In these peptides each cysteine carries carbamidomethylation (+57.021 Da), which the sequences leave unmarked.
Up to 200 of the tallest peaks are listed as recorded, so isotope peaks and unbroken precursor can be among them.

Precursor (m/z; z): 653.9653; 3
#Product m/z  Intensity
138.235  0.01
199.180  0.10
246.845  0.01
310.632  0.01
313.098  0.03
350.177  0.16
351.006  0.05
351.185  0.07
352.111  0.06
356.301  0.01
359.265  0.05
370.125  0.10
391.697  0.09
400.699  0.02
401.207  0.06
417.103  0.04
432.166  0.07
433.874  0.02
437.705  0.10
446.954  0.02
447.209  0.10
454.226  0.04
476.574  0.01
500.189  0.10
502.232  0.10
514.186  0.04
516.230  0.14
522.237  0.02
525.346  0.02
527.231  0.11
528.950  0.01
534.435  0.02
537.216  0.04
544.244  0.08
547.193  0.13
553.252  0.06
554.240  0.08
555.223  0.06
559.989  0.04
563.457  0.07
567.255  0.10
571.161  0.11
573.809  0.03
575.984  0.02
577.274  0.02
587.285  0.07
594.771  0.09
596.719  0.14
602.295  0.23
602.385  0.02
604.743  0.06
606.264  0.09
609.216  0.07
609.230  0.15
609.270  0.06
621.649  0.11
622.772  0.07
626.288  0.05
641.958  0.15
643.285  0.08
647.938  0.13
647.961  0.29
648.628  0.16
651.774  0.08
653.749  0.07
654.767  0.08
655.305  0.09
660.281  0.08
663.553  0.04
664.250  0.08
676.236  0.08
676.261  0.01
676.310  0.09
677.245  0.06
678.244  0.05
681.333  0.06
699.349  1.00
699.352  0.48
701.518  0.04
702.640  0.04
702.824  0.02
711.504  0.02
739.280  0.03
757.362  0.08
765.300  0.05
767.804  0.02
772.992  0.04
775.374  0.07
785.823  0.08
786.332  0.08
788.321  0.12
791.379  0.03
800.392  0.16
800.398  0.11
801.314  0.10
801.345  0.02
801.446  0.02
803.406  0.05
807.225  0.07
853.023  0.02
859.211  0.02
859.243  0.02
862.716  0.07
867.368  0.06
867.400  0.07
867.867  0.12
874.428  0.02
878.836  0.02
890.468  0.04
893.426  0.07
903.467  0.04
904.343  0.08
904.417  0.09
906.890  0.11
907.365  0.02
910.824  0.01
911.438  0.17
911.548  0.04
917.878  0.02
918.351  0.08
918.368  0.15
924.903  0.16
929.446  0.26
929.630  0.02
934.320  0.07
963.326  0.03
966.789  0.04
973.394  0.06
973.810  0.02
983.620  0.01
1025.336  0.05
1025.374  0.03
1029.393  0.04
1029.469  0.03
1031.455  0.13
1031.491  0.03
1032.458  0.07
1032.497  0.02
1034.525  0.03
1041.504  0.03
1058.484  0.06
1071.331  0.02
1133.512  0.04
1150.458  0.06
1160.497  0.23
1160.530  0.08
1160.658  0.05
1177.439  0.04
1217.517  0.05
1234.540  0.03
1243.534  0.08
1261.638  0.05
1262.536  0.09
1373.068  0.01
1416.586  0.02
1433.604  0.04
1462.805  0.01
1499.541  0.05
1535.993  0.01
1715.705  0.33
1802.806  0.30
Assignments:
- y3, 359.265
- y4, 602.295
- y5, 699.349
- y5++, 350.177
- y6, 800.398
- y6++, 400.699
- y7, 929.446
- y8, 1058.484
- y10++, 651.774
- y11, 1433.604
- y12++, 785.823
- y13++, 867.368
- b8, 1031.455
- b8++, 516.230
- b9, 1160.497
- b12++, 801.314
- y6-H2O++, 391.697
- y7-H2O, 911.438
- y11-NH3, 1416.586
- y13-H2O, 1715.705
- b10-H2O, 1243.534
- a2, 199.180
- precursor-H2O+++, 647.961
- internal TPY(+79.97)L, 555.223
- y13++ 13C, 867.867
- b8 13C, 1032.458
Candidate: IIYHMDEEETPY(+79.97)LVK (confident)
Modified residues: phosphorylation on Y12; Chemical formula: C86H131N18O30PS; Calculated monoisotopic mass: 1958.8737 Da; Precursor mass error: +0.2 ppm; Explained intensity: 33%; Backbone bonds with an ion: 10 of 14; Neutral mass: 1958.874 Da; Stretches of unproven order: D6-E7, L13-K15

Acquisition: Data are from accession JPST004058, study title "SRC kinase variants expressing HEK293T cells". Source organism: Homo sapiens. Sample details: strain: HEK293T; material: cell lysate; extract: TiO2 phosphopeptide enrichment. Digestion was done with trypsin.